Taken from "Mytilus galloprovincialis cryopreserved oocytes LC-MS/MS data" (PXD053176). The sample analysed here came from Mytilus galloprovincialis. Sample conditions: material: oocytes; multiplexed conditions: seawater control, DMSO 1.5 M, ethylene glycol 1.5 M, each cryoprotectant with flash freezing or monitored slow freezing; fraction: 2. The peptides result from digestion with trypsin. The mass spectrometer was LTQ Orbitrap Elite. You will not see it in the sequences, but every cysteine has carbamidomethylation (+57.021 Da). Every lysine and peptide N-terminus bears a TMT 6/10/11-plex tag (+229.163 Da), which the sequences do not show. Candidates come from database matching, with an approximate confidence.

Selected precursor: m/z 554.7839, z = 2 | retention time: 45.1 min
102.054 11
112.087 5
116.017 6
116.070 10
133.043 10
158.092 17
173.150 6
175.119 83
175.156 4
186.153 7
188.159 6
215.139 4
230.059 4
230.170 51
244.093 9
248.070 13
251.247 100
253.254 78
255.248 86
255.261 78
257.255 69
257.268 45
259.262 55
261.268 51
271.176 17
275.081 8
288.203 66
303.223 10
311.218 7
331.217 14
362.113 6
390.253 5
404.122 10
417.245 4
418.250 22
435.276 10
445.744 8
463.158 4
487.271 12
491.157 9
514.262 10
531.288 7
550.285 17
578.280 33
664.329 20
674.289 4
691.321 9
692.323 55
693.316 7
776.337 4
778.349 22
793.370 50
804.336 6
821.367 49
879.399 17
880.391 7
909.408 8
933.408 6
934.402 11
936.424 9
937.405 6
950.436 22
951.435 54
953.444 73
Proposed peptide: TSCNEIR
Confidence: confident
PTMs: only the fixed ones
Backbone bonds with an ion: 6 of 6
Source protein: Vitellogenin receptor (MGAL_10B056992, A0A8B6FRG8)
Position in protein: 373-379
Species: Mytilus galloprovincialis
Observed mass: 1107.553 Da
Order not fixed by the main ion series: none
Fragment annotation: immonium E at 102.05, immonium R-NH3 at 112.09, immonium C(cam) at 133.04, y1-NH3 at 158.09, y1 at 175.12, cleaved tag at 230.17, y2-NH3 at 271.18, y2 at 288.20, a1 at 303.22, b1 at 331.22, SCN internal at 362.11, a2 at 390.25, CNE internal at 404.12, y3 at 417.25, b2 at 418.25, SCNE internal at 491.16, y4-NH3 at 514.26, y4 at 531.29, a3 at 550.29, b3 at 578.28, a4 at 664.33, y5-NH3 at 674.29, y5 at 691.32, b4 at 692.32, y6 at 778.35, a5 at 793.37, b5-NH3 at 804.34, b5 at 821.37